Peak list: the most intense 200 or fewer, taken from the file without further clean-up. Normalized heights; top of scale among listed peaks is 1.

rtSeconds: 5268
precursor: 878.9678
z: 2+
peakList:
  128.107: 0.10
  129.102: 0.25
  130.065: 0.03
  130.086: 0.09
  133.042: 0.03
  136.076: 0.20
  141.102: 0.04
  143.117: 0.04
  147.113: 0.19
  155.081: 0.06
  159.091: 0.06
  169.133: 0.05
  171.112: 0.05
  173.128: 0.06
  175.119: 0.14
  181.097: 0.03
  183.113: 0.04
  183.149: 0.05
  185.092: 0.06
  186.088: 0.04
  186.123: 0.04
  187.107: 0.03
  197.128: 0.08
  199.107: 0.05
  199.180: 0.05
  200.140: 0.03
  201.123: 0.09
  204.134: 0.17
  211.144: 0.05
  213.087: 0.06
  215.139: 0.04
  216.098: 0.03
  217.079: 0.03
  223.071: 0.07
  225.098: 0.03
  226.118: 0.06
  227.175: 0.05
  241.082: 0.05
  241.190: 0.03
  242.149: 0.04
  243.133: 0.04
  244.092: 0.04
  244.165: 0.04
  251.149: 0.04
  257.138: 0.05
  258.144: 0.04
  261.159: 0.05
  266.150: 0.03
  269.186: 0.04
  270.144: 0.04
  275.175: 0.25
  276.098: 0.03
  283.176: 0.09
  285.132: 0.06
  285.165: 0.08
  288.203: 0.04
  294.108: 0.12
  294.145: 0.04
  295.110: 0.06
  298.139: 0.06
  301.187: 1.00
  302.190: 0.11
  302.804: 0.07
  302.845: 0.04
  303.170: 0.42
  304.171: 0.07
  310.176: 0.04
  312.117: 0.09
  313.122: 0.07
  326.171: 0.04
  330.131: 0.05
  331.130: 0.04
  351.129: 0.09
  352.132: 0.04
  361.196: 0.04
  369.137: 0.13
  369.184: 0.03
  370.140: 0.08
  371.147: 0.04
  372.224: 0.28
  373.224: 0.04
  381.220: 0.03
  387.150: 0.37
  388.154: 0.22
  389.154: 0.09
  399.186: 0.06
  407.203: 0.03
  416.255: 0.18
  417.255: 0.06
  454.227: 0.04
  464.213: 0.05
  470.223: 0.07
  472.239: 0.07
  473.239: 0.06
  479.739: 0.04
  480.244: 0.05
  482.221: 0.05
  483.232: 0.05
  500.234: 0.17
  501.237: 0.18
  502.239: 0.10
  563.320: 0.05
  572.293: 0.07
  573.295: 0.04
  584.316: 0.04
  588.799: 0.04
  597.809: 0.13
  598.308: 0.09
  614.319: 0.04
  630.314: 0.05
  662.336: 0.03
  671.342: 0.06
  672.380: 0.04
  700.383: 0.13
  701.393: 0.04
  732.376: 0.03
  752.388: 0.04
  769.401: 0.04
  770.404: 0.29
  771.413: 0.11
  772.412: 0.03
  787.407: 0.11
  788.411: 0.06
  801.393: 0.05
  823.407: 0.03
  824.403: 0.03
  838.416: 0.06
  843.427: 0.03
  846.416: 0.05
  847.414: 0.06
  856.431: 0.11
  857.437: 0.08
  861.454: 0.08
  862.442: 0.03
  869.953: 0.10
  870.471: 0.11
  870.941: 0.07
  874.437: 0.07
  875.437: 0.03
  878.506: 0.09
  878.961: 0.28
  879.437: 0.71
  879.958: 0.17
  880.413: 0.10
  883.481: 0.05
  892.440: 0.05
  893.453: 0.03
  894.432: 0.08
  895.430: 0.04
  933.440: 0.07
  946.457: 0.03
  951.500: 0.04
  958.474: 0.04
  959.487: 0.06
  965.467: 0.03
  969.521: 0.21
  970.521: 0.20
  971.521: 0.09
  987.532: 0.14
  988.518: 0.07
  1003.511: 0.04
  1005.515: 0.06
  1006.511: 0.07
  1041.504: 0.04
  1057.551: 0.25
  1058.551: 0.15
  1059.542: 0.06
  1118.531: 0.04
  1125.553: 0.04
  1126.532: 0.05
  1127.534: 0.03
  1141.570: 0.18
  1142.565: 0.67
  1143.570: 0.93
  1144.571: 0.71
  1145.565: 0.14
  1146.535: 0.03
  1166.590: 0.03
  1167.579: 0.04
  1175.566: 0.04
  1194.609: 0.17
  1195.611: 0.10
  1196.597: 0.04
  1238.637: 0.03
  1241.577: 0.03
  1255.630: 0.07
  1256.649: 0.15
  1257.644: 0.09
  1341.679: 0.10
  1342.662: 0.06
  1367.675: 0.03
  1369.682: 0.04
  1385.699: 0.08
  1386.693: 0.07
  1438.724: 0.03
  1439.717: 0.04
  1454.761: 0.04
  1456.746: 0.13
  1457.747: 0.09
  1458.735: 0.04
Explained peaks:
147.113  y1
204.134  y2
301.187  y3
372.224  y4
770.404  y8
883.481  y9
1057.551  y11
1194.609  y12
597.809  y12²⁺
1341.679  y13
671.342  y13²⁺
1454.761  y14
303.170  b2
416.255  b3
563.320  b4
700.383  b5
787.407  b6
874.437  b7
987.532  b8
1385.699  b12
1456.746  b13
129.102  y1-H2O
130.086  y1-NH3
186.123  y2-H2O
187.107  y2-NH3
283.176  y3-H2O
752.388  y8-H2O
588.799  y12-H2O²⁺
662.336  y13-H2O²⁺
769.401  b6-H2O
856.431  b7-H2O
969.521  b8-H2O
584.316  b10-H2O²⁺
1438.724  b13-H2O
128.107  a1
275.175  a2
869.953  parent-H2O²⁺
878.961  parent²⁺
155.081  int. PG
171.112  int. PT-CO
173.128  int. SL-CO
181.097  int. PT-H2O
183.113  int. SL-H2O
183.149  int. LP-CO
199.107  int. PT
201.123  int. SL
211.144  int. LP
225.098  int. HS
226.118  int. APG
257.138  int. FH-CO
261.159  int. FI
270.144  int. PTA
285.132  int. FH
298.139  int. EAP
399.186  int. PTAE
470.223  int. PTAEA
302.190  y3 M+1
304.171  b2 M+1
373.224  y4 M+1
417.255  b3 M+1
598.308  y12²⁺ M+1
701.393  b5 M+1
771.413  y8 M+1
772.412  y8 M+2
788.411  b6 M+1
857.437  b7-H2O M+1
875.437  b7 M+1
970.521  b8-H2O M+1
971.521  b8-H2O M+2
1058.551  y11 M+1
1195.611  y12 M+1
1386.693  b12 M+1
1439.717  b13-H2O M+1
1457.747  b13 M+1
Best candidate: (+42.01)-LFIFHSSLPTAEAPGK
Estimated probability: 75%
Alternative assignments: none

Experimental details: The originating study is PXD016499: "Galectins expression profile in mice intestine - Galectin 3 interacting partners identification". The sample derives from Mus musculus. Recorded for this sample: strain: C57BL/6; material: jejunum enterocytes. Proteins were digested with trypsin. Fragmentation | HCD.